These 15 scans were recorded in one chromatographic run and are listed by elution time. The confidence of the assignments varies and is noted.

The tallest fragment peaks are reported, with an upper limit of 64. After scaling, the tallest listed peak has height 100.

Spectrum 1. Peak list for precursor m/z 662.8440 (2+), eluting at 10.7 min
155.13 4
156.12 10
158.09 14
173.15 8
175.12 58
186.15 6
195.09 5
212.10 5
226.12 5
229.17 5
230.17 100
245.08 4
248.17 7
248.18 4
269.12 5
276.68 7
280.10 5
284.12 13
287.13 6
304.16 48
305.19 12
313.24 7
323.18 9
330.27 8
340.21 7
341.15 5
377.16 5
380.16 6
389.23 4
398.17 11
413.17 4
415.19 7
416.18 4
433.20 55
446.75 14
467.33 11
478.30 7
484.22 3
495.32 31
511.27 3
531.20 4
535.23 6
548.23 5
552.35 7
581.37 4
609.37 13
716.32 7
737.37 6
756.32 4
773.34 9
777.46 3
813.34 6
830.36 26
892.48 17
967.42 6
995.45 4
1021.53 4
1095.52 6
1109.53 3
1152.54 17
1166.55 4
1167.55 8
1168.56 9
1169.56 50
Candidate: [+229.1629]-KHGGPADEER
How sure: 0.95
Fragment annotation:
y1-NH3: 158.09
y1: 175.12
internal HG: 195.09
internal GGP: 212.10
internal GPA: 226.12
tag ion: 230.17
internal DE: 245.08
internal PAD: 284.12
y2-NH3: 287.13
y2: 304.16
a1: 330.27
internal GPAD: 341.15
b6^2: 389.23
internal PADE: 413.17
y3-H2O: 415.19
y3-NH3: 416.18
y3: 433.20
b7^2: 446.75
a2: 467.33
b2-NH3: 478.30
y9^2: 484.22
b2: 495.32
b8^2: 511.27
y4-NH3: 531.20
y4: 548.23
b3: 552.35
a4: 581.37
b4: 609.37
y6: 716.32
y7-NH3: 756.32
y7: 773.34
b6: 777.46
y8-NH3: 813.34
y8: 830.36
b7: 892.48
y9: 967.42
b8: 1021.53

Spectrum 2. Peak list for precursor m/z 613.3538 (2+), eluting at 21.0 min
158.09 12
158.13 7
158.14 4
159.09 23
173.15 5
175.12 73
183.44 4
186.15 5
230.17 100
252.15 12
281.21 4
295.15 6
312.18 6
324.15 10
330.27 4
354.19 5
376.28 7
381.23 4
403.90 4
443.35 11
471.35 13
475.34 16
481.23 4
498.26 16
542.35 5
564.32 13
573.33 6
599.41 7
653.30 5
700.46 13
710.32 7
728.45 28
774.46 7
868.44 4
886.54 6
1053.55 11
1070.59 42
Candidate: [+229.1629]-KIQEWHR
How sure: 0.65
Alternative assignments: K[+229.1629]IQEWHR (confidence 0.20)
Fragment annotation under the best match:
y1-NH3: 158.09
immonium W: 159.09
y1: 175.12
tag ion: 230.17
y2-NH3: 295.15
y2: 312.18
internal WH: 324.15
a1: 330.27
a2: 443.35
b2: 471.35
y3-NH3: 481.23
y3: 498.26
b3: 599.41
a4: 700.46
b4: 728.45
y6: 868.44

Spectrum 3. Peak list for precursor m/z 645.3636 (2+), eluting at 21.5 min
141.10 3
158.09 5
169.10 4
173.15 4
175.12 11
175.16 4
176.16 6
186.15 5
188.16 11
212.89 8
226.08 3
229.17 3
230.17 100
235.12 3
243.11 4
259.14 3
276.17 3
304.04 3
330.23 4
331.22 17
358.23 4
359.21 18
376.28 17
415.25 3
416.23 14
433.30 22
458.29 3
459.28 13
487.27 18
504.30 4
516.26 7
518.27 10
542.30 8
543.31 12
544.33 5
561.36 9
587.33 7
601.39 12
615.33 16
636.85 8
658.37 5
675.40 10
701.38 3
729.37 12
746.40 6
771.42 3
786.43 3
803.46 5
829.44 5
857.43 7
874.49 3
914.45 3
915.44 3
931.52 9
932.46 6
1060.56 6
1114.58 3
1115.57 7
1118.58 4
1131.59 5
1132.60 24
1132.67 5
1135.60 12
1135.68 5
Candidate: [+229.1629]-EGAQNQGK[+229.1629]
How sure: 0.99
Fragment annotation:
tag ion: 230.17
a1: 331.22
b1: 359.21
y1: 376.28
b2: 416.23
y2: 433.30
a3: 459.28
b3: 487.27
y3-NH3: 544.33
y3: 561.36
a4: 587.33
b4: 615.33
parent-NH3^2: 636.85
y4-NH3: 658.37
y4: 675.40
a5: 701.38
b5: 729.37
y5-NH3: 786.43
y5: 803.46
a6: 829.44
b6: 857.43
y6: 874.49
b7: 914.45
y7: 931.52

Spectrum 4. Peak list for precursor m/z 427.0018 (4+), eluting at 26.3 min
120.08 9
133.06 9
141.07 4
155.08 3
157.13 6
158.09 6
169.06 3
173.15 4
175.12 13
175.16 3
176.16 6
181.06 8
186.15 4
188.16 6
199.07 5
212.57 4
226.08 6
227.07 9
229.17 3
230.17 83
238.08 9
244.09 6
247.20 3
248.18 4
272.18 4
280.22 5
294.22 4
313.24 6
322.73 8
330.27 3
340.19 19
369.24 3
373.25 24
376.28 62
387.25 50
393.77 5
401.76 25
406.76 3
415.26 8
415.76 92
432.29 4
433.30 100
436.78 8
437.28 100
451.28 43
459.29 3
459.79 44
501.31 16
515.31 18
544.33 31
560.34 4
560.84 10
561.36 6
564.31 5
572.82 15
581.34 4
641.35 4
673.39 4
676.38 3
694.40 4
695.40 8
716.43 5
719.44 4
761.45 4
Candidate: [+229.1629]-K[+229.1629]GEGAQN[+0.9840]QGK[+229.1629]
How sure: 0.99
Fragment annotation:
tag ion: 230.17
internal QN[+0.9840]: 244.09
b1^2: 294.22
b2^2: 322.73
y1: 376.28
b3^2: 387.25
b4-H2O^2: 406.76
b4^2: 415.76
y2: 433.30
b5^2: 451.28
b6^2: 515.31
y3-NH3: 544.33
y3: 561.36
b7-NH3^2: 564.31
b7^2: 572.82
y4: 676.38

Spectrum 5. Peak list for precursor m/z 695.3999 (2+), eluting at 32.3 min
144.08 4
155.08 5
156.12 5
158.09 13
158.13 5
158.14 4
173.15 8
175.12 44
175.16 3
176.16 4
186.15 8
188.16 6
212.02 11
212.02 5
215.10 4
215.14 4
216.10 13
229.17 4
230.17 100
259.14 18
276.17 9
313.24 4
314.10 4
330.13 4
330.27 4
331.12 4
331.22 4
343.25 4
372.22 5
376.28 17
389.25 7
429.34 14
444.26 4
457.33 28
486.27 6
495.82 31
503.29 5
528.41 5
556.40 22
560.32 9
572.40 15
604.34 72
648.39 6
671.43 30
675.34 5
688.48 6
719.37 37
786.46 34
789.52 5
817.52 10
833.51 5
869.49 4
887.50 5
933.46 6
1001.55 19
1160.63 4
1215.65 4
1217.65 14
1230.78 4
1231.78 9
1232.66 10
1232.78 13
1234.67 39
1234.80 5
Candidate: [+229.1629]-KVVDDTNITR
How sure: 0.75
Alternative assignments: K[+229.1629]VVDDTNITR (confidence 0.20)
Fragment annotation under the best match:
y1-NH3: 158.09
y1: 175.12
internal VD: 215.10
internal IT: 215.14
internal TN: 216.10
tag ion: 230.17
y2-NH3: 259.14
y2: 276.17
internal VDD: 330.13
a1: 330.27
internal DTN: 331.12
y3-NH3: 372.22
y3: 389.25
a2: 429.34
b6^2: 444.26
b2: 457.33
y4-NH3: 486.27
y4: 503.29
a3: 528.41
b3: 556.40
y5: 604.34
b4: 671.43
y6: 719.37
b5: 786.46
b6-H2O: 869.49
b6: 887.50
y8: 933.46
b7: 1001.55

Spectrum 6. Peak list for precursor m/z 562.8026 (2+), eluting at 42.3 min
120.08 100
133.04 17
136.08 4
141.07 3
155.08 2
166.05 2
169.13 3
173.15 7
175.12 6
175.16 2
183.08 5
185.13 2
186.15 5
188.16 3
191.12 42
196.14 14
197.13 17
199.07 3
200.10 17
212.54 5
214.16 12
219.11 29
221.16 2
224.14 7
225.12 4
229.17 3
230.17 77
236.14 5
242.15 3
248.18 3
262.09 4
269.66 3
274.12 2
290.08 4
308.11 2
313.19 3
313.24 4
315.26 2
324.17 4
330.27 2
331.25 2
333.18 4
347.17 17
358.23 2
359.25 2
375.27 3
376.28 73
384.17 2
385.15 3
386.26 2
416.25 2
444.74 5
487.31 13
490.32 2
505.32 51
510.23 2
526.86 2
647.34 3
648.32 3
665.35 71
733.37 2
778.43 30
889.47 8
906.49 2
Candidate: FAQLC[+57.0215]EK[+229.1629]
How sure: 0.98
Fragment annotation:
immonium F: 120.08
immonium C(cam): 133.04
a2: 191.12
internal AQ: 200.10
internal QL-CO: 214.16
b2: 219.11
tag ion: 230.17
internal QL: 242.15
internal C[+57.0215]E-CO: 262.09
internal LC[+57.0215]: 274.12
internal C[+57.0215]E: 290.08
internal AQL: 313.19
b3: 347.17
y1-NH3: 359.25
y1: 376.28
y5-H2O^2: 444.74
y2-H2O: 487.31
y2: 505.32
y3-H2O: 647.34
y3-NH3: 648.32
y3: 665.35
y4: 778.43
y5-NH3: 889.47
y5: 906.49

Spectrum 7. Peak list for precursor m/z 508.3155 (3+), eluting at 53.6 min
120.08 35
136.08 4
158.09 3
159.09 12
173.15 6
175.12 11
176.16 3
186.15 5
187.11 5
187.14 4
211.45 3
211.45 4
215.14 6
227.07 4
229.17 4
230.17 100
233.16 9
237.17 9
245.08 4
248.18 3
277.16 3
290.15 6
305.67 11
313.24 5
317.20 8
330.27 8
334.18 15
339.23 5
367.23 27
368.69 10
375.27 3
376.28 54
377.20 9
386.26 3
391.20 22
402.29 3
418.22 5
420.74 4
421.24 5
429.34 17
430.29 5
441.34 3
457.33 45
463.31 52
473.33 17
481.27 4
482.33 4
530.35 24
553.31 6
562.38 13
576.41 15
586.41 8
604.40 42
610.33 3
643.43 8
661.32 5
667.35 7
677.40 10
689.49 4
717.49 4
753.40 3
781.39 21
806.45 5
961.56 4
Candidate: K[+229.1629]VFIEDVSK[+229.1629]
How sure: 0.95
Fragment annotation:
immonium F: 120.08
internal VS: 187.11
internal ED-H2O: 227.07
tag ion: 230.17
internal ED: 245.08
a1: 330.27
y1: 376.28
a2: 429.34
b2: 457.33
y2: 463.31
y3: 562.38
a3: 576.41
b3: 604.40
y4: 677.40
a4: 689.49
b4: 717.49
y5: 806.45
b6: 961.56

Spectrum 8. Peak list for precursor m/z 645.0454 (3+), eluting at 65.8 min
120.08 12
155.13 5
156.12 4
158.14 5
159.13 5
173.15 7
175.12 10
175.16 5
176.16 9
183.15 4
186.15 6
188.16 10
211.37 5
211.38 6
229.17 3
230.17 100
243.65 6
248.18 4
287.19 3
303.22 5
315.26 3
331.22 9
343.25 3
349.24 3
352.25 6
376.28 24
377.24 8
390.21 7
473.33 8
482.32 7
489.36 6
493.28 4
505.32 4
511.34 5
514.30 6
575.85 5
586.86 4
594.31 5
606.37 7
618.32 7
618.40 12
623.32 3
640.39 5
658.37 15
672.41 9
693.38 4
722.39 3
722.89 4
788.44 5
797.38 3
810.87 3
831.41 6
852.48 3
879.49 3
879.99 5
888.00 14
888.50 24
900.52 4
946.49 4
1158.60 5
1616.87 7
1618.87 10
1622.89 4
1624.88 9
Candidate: [+229.1629]-TYVEK[+229.1629]VDELK[+229.1629] with a sodium ion in place of a proton (+21.982 Da) (unlocalised)
How sure: 0.40
Fragment annotation:
tag ion: 230.17
a1: 303.22
b1: 331.22
y1: 376.28
y2: 489.36
y6^2: 606.37
y3: 640.39
b4: 722.39
b8^2: 722.89

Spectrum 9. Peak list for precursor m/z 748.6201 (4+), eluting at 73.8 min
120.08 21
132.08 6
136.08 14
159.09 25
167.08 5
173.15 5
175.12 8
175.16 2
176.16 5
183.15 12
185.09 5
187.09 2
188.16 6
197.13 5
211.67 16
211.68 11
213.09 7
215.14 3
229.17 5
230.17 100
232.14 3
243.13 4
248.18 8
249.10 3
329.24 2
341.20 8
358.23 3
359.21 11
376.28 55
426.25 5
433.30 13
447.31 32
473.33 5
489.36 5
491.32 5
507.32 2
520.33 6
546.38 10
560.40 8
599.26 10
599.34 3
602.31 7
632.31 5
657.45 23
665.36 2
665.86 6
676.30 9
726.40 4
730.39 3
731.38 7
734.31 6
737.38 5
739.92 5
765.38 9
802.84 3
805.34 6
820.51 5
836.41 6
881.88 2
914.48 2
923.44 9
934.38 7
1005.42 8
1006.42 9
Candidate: [+229.1629]-DSEDEEAWIQETEPSAASTHLGK[+229.1629] via the M+3 peak
How sure: 0.90
Fragment annotation:
immonium W: 159.09
tag ion: 230.17
y1: 376.28
y2: 433.30
y3: 546.38
y10^2: 599.34
b4: 676.30
b5: 805.34
b6: 934.38
b7: 1005.42
b7 isotope: 1006.42

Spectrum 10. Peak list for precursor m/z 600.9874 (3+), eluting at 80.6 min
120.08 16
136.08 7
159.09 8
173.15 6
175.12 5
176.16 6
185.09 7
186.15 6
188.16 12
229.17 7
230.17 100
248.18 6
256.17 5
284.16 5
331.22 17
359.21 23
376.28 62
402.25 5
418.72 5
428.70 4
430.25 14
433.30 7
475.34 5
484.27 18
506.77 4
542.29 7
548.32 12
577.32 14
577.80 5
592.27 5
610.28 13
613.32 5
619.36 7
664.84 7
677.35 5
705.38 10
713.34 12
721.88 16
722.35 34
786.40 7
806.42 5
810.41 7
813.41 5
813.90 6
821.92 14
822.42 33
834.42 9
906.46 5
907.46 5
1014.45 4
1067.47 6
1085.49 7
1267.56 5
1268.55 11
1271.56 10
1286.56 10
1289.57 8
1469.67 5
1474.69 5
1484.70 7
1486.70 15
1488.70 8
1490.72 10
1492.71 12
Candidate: no confident match

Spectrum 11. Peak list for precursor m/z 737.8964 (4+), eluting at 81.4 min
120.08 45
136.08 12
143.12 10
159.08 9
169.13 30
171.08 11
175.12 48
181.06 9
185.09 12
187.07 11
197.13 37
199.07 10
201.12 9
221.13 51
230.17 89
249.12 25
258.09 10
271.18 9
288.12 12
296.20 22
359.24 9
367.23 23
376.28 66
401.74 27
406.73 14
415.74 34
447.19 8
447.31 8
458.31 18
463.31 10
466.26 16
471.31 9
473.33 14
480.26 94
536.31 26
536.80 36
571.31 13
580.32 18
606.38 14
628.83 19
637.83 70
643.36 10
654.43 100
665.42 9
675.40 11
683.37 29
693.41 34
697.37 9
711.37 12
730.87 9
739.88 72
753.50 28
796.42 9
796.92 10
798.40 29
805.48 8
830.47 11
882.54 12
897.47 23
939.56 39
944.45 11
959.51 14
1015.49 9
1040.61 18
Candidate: [+229.1629]-KTFSHELSDFGLESTTGEVPVVAIR
How sure: 0.90
Alternative assignments: K[+229.1629]TFSHELSDFGLESTTGEVPVVAIR (confidence 0.10)
Fragment annotation under the best match:
immonium F: 120.08
internal TG: 159.08
internal VP-CO: 169.13
y1: 175.12
internal GE: 187.07
internal VP: 197.13
internal LS: 201.12
internal TF-CO: 221.13
tag ion: 230.17
internal TF: 249.12
y2-NH3: 271.18
internal TGE: 288.12
internal VPV: 296.20
y3: 359.24
internal PVVA: 367.23
b5-H2O^2: 406.73
b5^2: 415.74
y4: 458.31
b6^2: 480.26
b7^2: 536.80
b8-H2O^2: 571.31
b8^2: 580.32
b3: 606.38
b9-H2O^2: 628.83
b9^2: 637.83
y6: 654.43
a4: 665.42
b4-H2O: 675.40
b4: 693.41
b10^2: 711.37
b11-H2O^2: 730.87
b11^2: 739.88
y7: 753.50
b12^2: 796.42
b12^2 isotope: 796.92
b5: 830.47
y8: 882.54
y9: 939.56
b6: 959.51
y10: 1040.61

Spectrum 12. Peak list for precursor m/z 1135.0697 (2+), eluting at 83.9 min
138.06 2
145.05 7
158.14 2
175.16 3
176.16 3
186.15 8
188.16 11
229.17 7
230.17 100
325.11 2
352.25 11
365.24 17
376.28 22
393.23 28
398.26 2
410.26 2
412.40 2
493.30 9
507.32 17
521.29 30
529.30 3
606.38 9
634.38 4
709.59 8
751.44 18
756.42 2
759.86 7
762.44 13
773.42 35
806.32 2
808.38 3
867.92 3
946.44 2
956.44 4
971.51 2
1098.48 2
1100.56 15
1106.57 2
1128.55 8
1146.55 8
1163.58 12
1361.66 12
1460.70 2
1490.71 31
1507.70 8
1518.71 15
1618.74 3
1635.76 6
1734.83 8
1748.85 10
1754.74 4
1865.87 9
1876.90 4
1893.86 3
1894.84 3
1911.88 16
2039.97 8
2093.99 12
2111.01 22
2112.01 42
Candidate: [+229.1629]-YQLQSQENFEPFMK[+229.1629] with a sodium ion in place of a proton (+21.982 Da); the site is not settled
How sure: 0.90
Fragment annotation:
tag ion: 230.17
a1: 365.24
y1: 376.28
b1: 393.23
a2: 493.30
y2: 507.32
b2: 521.29
a3: 606.38
b3: 634.38
y4: 751.44
b4: 762.44
b7: 1106.57
y7-NH3: 1146.55
y7: 1163.58
a10: 1490.71
y10: 1507.70
b10: 1518.71
y11-NH3: 1618.74
y11: 1635.76
y12: 1748.85
a13: 1865.87
y13: 1876.90
b13: 1893.86

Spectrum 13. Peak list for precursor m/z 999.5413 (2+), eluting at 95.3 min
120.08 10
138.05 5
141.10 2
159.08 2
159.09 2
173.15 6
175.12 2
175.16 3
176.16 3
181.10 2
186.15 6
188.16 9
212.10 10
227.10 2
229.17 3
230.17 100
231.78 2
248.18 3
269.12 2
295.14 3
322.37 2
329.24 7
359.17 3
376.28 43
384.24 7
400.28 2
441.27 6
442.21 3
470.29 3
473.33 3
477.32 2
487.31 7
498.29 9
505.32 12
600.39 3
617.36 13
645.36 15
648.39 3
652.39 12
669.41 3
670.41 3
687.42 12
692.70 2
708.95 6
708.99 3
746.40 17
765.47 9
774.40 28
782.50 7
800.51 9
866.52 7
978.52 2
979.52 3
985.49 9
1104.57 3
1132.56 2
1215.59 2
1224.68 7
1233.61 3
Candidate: [+229.1629]-PGGGFEPNFTLFEK[+229.1629]
How sure: 0.99
Fragment annotation:
immonium F: 120.08
tag ion: 230.17
internal PNF: 359.17
y1: 376.28
b2: 384.24
b3: 441.27
a4: 470.29
y2-H2O: 487.31
b4: 498.29
y2: 505.32
a5: 617.36
b5: 645.36
y3: 652.39
a6: 746.40
y4: 765.47
b6: 774.40
y5: 866.52
b8: 985.49
a9: 1104.57
b9: 1132.56
b10-H2O: 1215.59
y8: 1224.68
b10: 1233.61

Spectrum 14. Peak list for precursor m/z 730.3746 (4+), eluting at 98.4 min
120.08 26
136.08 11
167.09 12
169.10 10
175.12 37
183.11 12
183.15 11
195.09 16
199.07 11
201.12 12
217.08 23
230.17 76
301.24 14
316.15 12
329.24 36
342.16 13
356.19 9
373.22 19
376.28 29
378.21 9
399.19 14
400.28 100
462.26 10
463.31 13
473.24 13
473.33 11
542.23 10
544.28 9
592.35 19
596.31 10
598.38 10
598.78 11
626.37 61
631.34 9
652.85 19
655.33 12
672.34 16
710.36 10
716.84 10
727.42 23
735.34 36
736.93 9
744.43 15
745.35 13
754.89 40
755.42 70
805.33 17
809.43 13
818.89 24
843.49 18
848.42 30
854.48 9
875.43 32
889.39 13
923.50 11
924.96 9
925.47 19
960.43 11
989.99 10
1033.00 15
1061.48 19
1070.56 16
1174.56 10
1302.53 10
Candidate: none found

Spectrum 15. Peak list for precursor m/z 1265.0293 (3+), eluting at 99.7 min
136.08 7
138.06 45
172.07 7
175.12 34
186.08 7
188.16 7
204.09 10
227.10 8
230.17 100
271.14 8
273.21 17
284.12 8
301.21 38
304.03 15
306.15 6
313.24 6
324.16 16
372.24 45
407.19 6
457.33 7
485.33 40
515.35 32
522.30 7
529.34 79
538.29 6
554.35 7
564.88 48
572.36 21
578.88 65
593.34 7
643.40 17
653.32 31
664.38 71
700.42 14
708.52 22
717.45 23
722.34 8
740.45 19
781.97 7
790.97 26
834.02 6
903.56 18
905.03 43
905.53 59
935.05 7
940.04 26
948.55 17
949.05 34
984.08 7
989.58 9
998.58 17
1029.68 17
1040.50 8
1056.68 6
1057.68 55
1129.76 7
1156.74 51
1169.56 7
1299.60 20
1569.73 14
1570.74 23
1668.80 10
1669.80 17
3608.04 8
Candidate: [+229.1629]-AALSAGK[+229.1629]VPPETIDSVIVGNVM[+15.9949]QSSSDAAYLAR via the M+1 peak
How sure: 0.75
Alternative assignments: [+229.1629]-AALSAGK[+229.1629]VPPETIDSVIVGN[+0.9840]VM[+15.9949]QSSSDAAYLAR (confidence 0.05); [+229.1629]-AALSAGK[+229.1629]VPPETIDSVIVGNVM[+15.9949]Q[+0.9840]SSSDAAYLAR (confidence 0.05)
Fragment annotation under the best match:
immonium Y: 136.08
internal GN: 172.07
y1: 175.12
internal PE: 227.10
tag ion: 230.17
internal VGN: 271.14
a1: 273.21
b1: 301.21
internal AAY: 306.15
internal PPE: 324.16
b2: 372.24
a3: 457.33
b3: 485.33
y4: 522.30
b7^2: 529.34
internal PPETI: 538.29
b4-H2O: 554.35
b4: 572.36
b8^2: 578.88
y5: 593.34
b5: 643.40
internal PPETID: 653.32
y6: 664.38
b6: 700.42
b11^2: 740.45
b12-H2O^2: 781.97
b12^2: 790.97
b14^2: 905.03
b14^2 isotope: 905.53
b15^2: 948.55
b15^2 isotope: 949.05
a7: 1029.68
y10: 1040.50
b7: 1057.68
b8: 1156.74

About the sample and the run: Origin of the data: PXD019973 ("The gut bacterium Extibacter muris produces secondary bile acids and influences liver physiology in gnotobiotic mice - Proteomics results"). Taxon: Mus musculus. Recorded for this sample: material: liver. The protease used was trypsin. MS instrument: Q Exactive HF.